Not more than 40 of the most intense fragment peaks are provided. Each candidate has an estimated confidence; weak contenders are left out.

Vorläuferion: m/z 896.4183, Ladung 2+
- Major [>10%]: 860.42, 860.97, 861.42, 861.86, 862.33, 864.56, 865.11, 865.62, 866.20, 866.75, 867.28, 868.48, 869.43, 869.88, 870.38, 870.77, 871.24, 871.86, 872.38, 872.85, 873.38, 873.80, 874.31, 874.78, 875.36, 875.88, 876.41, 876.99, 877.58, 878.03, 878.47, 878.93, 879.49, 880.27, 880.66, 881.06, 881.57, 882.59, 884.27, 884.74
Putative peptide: SMSIM[+15.9949]NSFINDIFEK (confidence 0.40) or SM[+15.9949]SIMNSFINDIFEK (confidence 0.15)
The site of the modification is ambiguous.
Precursor neutral mass: 1790.822 Da
Marked peaks (top candidate): 878.47 = y7

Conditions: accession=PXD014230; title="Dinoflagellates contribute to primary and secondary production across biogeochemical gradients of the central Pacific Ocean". Digested with trypsin. The spectra were recorded on Orbitrap Fusion. Fragments were measured at unit resolution, so match them within 0.5 m/z.